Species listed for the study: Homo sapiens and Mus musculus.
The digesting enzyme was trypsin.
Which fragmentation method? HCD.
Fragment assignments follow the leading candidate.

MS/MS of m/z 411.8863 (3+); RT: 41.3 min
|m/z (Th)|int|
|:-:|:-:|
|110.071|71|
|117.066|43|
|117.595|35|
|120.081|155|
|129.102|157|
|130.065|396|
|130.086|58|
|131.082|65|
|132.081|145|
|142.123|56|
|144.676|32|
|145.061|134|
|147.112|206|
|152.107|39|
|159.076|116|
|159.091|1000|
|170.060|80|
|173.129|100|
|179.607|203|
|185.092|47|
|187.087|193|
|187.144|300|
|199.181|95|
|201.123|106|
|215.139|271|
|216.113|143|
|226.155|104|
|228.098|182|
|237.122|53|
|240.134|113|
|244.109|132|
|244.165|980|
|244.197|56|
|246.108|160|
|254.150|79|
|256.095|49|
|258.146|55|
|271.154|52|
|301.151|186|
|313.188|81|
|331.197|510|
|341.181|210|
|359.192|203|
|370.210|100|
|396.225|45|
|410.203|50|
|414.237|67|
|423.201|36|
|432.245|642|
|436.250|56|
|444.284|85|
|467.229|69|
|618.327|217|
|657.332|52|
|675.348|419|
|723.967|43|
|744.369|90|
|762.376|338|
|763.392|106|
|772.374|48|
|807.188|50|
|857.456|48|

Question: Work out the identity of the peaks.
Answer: y1 +K (147.112) | y2 +P (244.165) | y3 +S (331.197) | y4 +T (432.245) | y5 +W (618.327) | y6 +G (675.348) | y7 +S (762.376) | b2 +LT (215.139) | b4 +GS (359.192) | y1-H2O (129.102) | y1-NH3 (130.086) | y2-H2O (226.155) | y3-H2O (313.188) | y4-H2O (414.237) | y5-NH3++ (301.151) | y6-H2O (657.332) | y7-H2O (744.369) | y8-H2O (857.456) | b3-H2O (254.150) | b4-H2O (341.181) | a2 (187.144) | internal-GS-CO (117.066) | internal-TG-CO (131.082) | internal-GS (145.061) | internal-TG (159.076) | internal-SL-CO (173.129) | internal-SP (185.092) | internal-SL (201.123) | internal-GW-CO (216.113) | internal-TGS-H2O (228.098) | internal-GSL-H2O (240.134) | internal-GW (244.109) | internal-TGS (246.108) | internal-GSL (258.146) | W immonium (159.091)

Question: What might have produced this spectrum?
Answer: LTGSLSGWTSPK
ID confidence: 99%

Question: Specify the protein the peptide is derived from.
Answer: Aconitate hydratase, mitochondrial (Aco2, Q99KI0, Mus musculus), residues 234 to 245.

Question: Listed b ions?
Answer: b2 and b4.